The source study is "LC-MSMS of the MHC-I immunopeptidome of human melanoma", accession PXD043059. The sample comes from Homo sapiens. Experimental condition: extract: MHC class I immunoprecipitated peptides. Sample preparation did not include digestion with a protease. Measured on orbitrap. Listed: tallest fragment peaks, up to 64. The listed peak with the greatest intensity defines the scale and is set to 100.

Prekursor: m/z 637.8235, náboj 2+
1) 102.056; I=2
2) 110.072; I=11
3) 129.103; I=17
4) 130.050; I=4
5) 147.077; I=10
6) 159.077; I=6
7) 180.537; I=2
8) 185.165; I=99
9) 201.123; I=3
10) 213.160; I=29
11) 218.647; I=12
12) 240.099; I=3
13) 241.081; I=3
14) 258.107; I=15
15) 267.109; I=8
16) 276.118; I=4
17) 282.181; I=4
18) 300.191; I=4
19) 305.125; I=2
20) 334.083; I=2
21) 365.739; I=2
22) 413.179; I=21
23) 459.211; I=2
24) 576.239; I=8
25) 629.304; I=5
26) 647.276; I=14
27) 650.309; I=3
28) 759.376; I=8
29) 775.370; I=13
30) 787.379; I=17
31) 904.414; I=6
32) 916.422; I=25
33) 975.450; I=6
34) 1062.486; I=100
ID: VISAEKAYHEQ
How sure: almost certain, 99%
Modifications: none
Elemental formula: C56H87N15O19
Monoisotopic mass: 1273.6303 Da
Precursor mass error: +1.7 ppm
Share of listed intensity explained: 79%
Bonds covered: 9 of 10
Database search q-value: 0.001
Peak identities:
m/z 102.056: imm E
m/z 110.072: imm H
m/z 130.050: y1-NH3+
m/z 147.077: y1+
m/z 159.077: internal SA
m/z 185.165: a2+
m/z 201.123: internal IS
m/z 213.160: b2+
m/z 258.107: y2-H2O+
m/z 267.109: internal HE
m/z 276.118: y2+
m/z 282.181: b3-H2O+
m/z 300.191: b3+
m/z 413.179: y3+
m/z 576.239: y4+
m/z 629.304: precursor-NH3++
m/z 647.276: y5+
m/z 775.370: y6+
m/z 904.414: y7+
m/z 975.450: y8+
m/z 1062.486: y9+